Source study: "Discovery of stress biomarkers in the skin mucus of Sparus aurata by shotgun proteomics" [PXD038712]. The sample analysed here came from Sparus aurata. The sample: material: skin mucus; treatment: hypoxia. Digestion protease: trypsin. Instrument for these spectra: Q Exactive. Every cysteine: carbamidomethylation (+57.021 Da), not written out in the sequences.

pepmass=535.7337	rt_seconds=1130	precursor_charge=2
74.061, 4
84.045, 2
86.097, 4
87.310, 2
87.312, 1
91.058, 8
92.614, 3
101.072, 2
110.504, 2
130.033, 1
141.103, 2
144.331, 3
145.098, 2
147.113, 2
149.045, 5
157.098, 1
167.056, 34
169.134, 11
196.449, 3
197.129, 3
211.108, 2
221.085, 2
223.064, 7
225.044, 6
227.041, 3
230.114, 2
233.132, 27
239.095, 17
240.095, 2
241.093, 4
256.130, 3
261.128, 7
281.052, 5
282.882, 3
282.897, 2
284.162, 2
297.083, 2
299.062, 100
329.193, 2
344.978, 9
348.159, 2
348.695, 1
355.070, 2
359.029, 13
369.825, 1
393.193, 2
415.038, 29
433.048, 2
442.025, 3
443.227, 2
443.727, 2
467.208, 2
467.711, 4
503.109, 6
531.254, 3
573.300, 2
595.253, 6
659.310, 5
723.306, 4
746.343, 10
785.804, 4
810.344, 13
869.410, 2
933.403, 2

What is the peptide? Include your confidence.
M(ox)LSQSDM(ox)AR (very high)

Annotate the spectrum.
[(233.132, "a2"), (810.344, "y7"), (746.343, "y7-CH4SO"), (261.128, "b2"), (595.253, "y5"), (659.310, "y6-CH4SO"), (86.097, "L/I immonium"), (723.306, "y6"), (531.254, "y5-CH4SO"), (197.129, "b2-CH4SO"), (84.045, "Q-NH3 immonium"), (348.159, "b3"), (393.193, "y3"), (329.193, "y3-CH4SO"), (284.162, "b3-CH4SO"), (101.072, "Q immonium")]